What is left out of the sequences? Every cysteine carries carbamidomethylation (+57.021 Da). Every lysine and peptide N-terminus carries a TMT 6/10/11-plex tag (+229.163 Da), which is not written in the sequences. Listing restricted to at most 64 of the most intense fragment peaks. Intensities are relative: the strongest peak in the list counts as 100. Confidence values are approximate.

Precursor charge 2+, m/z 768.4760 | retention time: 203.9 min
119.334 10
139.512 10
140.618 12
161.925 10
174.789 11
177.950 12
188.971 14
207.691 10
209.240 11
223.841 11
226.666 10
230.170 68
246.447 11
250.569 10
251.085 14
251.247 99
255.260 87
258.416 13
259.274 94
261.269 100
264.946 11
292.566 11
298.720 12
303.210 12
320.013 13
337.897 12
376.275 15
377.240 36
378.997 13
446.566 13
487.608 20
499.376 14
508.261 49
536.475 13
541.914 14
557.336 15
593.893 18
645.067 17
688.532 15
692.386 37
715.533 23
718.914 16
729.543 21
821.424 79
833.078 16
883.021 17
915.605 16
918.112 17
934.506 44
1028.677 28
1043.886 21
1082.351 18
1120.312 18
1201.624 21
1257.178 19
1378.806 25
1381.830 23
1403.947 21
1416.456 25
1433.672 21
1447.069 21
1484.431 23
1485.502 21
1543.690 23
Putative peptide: YDLAELLLK
Estimated probability: 99%
Monoisotopic mass: 1534.9376 Da; Error: -0.1 ppm; Share of listed intensity explained: 21%; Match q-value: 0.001; Neutral mass: 1534.937 Da; Residues the ladder does not order: Y1-D2
Interpreted peaks:
119.334 10 unassigned
139.512 10 unassigned
140.618 12 unassigned
161.925 10 unassigned
174.789 11 unassigned
177.950 12 unassigned
188.971 14 unassigned
207.691 10 unassigned
209.240 11 unassigned
223.841 11 unassigned
226.666 10 unassigned
230.170 68 intact tag
246.447 11 unassigned
250.569 10 unassigned
251.085 14 unassigned
251.247 99 unassigned
255.260 87 unassigned
258.416 13 unassigned
259.274 94 unassigned
261.269 100 unassigned
264.946 11 unassigned
292.566 11 unassigned
298.720 12 unassigned
303.210 12 unassigned
320.013 13 unassigned
337.897 12 unassigned
376.275 15 y1
377.240 36 unassigned
378.997 13 unassigned
446.566 13 unassigned
487.608 20 unassigned
499.376 14 unassigned
508.261 49 b2
536.475 13 unassigned
541.914 14 unassigned
557.336 15 unassigned
593.893 18 unassigned
645.067 17 unassigned
688.532 15 unassigned
692.386 37 b4
715.533 23 y4
718.914 16 unassigned
729.543 21 unassigned
821.424 79 b5
833.078 16 unassigned
883.021 17 unassigned
915.605 16 y6
918.112 17 unassigned
934.506 44 b6
1028.677 28 unassigned
1043.886 21 unassigned
1082.351 18 unassigned
1120.312 18 unassigned
1201.624 21 unassigned
1257.178 19 unassigned
1378.806 25 unassigned
1381.830 23 unassigned
1403.947 21 unassigned
1416.456 25 unassigned
1433.672 21 unassigned
1447.069 21 unassigned
1484.431 23 unassigned
1485.502 21 unassigned
1543.690 23 unassigned

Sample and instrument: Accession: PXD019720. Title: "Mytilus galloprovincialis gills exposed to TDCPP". In terms of species, the sample is from Mytilus galloprovincialis. Sample conditions: run type: fraction series; material: gills; mixed conditions: control, solvent control (acetone) and TDCPP 10 µg/L at 7 and 28 days; extract: high pH reversed-phase peptide fraction; fraction: fraction 6. Protease used: trypsin. Data were collected on LTQ Orbitrap Elite.